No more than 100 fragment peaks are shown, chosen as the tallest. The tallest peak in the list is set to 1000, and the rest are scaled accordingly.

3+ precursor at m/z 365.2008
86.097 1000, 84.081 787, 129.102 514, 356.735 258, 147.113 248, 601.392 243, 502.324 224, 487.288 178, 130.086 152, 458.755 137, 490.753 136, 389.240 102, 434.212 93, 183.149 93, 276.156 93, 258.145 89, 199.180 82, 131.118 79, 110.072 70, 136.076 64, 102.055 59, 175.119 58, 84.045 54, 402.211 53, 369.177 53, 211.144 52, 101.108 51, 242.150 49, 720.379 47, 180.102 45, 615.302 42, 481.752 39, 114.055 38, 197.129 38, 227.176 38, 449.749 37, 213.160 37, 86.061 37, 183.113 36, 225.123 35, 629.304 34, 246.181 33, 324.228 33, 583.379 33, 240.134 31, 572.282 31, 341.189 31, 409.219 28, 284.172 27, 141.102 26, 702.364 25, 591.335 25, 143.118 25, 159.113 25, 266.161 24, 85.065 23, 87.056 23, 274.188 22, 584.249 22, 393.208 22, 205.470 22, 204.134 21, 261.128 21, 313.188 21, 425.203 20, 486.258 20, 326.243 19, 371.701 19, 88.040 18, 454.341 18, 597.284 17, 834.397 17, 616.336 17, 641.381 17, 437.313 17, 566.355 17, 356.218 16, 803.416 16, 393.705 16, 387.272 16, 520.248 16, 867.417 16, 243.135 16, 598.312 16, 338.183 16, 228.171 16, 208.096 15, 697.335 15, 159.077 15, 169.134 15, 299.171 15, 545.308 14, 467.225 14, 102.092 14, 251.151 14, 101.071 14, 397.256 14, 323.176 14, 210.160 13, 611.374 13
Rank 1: ILM[Oxidation]EH[Carbamidomethyl]IHK 85% or something else 15%
Mods: oxidation on M3 and carbamidomethylation on H5; Mass error: +5.1 ppm; Share of listed intensity explained: 56%; Cleavages seen: 7 of 7; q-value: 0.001; Precursor neutral mass: 1092.581 Da; Residues whose order the peaks leave open: none
Labelled peaks:
mz,ion
147.113,y1
284.172,y2
397.256,y3
591.335,y4
720.379,y5
867.417,y6
434.212,y6²⁺
490.753,y7²⁺
227.176,b2
697.335,b5
129.102,y1-H2O
130.086,y1-NH3
266.161,y2-H2O
702.364,y5-H2O
803.416,y6-CH4SO
402.211,y6-CH4SO²⁺
425.203,y6-H2O²⁺
458.755,y7-CH4SO²⁺
481.752,y7-H2O²⁺
199.180,a2
584.249,int(LM[Oxidation]EH[Carbamidomethyl])
84.045,imm E-H2O
84.081,imm K-NH3
86.097,imm L/I
101.108,imm K
102.055,imm E
110.072,imm H

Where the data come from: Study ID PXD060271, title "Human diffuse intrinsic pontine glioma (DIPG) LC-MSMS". The biological material was derived from Homo sapiens. The proteins underwent trypsin digestion. The fragmentation method was HCD, and the measurements were made on Q Exactive HF.